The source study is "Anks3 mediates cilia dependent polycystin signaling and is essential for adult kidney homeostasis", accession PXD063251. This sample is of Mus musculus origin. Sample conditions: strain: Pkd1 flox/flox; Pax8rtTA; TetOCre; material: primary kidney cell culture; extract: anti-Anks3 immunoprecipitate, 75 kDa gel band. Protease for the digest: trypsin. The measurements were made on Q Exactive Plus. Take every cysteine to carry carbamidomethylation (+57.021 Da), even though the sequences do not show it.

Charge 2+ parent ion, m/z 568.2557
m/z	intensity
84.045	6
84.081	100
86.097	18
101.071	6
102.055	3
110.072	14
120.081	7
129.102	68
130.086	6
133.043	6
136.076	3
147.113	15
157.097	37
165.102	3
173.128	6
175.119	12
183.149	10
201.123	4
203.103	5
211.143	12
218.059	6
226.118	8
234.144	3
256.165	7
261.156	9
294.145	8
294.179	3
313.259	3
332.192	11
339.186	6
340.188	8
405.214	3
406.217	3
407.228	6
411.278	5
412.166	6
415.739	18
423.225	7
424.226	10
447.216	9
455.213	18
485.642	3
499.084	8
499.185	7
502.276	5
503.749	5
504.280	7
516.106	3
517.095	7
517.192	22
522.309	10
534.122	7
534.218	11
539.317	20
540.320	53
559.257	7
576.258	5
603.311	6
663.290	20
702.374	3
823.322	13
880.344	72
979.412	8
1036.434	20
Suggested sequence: VGVGCSEDANK
Match confidence: 0.99
Alternatives: n/a
PTMs: only the fixed ones
Chemical formula: C44H74N14O19S
Monoisotopic mass: 1134.4975 Da
Bonds covered: 10 of 10
Protein: Exonuclease 3'-5' domain-containing protein 2 (Exd2, Q8VEG4)
Residues: 193-203
Taxon: Mus musculus
Stretches of unproven order: none
Interpreted peaks: {"imm K-NH3": 84.08, "y8": 880.34, "a2": 129.10, "b2": 157.10, "y6": 663.29, "y10": 1036.43, "y1": 147.11, "y7": 823.32, "y3": 332.19, "y2": 261.16, "y4": 447.22, "y9": 979.41, "b3": 256.17, "internal GC": 218.06, "y1-NH3": 130.09, "imm C(cam)": 133.04, "y7²⁺": 412.17, "imm E-H2O": 84.05, "y5": 576.26, "imm E": 102.06}